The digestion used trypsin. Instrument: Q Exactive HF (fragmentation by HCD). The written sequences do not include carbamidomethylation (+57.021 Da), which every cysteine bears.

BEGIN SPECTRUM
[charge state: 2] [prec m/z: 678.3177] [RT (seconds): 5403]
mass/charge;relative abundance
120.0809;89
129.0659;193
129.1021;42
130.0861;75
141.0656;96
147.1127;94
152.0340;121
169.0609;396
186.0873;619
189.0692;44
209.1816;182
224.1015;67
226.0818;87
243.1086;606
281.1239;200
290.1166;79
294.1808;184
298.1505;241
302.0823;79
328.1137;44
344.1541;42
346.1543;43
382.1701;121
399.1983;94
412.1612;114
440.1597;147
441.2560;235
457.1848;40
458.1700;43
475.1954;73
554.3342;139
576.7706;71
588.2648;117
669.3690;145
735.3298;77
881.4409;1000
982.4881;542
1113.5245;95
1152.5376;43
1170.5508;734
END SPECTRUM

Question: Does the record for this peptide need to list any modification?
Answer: No, there is none to report.

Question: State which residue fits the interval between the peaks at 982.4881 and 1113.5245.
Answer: Difference 131.0364, in line with methionine (M) (residue mass 131.0405).

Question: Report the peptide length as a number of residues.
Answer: The peptide is 12 residues long.

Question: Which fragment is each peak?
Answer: 147.1127 y1, 294.1808 y2, 554.3342 y4, 881.4409 y7, 982.4881 y8, 1113.5245 y9, 1170.5508 y10, 186.0873 b2, 243.1086 b3, 475.1954 b5, 129.1021 y1-H2O, 130.0861 y1-NH3, 1152.5376 y10-H2O, 576.7706 y10-H2O^2, 169.0609 b2-NH3, 226.0818 b3-NH3, 457.1848 b5-H2O, 458.1700 b5-NH3, 189.0692 internal GM, 290.1166 internal GMT, 328.1137 internal PDD, 588.2648 internal PDDIF, 735.3298 internal PDDIFF, 120.0809 immonium F

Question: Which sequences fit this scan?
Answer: GQGMTPDDIFFK
Est. probability: 99%
Runners-up: none found

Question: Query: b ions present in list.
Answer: b2, b3 and b5.

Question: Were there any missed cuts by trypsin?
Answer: No missed sites.

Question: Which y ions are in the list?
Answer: y1, y2, y4, y7, y8, y9 and y10.

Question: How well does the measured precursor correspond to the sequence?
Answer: The computed m/z is 678.3186; the error is therefore -1.4 ppm.